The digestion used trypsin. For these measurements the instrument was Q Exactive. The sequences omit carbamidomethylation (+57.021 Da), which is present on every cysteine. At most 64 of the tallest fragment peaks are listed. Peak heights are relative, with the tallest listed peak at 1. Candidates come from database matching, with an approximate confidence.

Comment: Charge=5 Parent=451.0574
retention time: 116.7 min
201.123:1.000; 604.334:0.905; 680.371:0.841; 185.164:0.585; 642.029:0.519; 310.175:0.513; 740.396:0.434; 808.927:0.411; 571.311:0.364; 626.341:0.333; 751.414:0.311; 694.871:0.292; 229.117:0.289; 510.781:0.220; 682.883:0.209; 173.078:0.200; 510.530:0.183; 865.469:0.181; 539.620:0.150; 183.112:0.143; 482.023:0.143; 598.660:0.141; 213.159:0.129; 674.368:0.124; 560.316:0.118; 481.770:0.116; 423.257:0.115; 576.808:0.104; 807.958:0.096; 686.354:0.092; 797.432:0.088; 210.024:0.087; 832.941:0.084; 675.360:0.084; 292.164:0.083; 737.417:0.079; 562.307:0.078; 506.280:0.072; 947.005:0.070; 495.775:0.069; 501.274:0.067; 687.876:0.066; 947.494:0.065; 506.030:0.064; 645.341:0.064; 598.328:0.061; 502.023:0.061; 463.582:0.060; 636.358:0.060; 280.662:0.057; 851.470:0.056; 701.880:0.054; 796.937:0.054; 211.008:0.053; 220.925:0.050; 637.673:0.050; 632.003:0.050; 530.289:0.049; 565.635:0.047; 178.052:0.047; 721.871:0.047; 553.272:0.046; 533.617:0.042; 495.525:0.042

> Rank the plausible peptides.
  VLDLVLRSPARDQLDHIYK (0.99)

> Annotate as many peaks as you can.
185.164 → a2
213.159 → b2
280.662 → y4 2+
292.164 → y2-H2O
310.175 → y2
423.257 → y3
533.617 → y13 3+
560.316 → y4
571.311 → y14 3+
604.334 → y15 3+
642.029 → y16 3+
680.371 → y17 3+
721.871 → y12 2+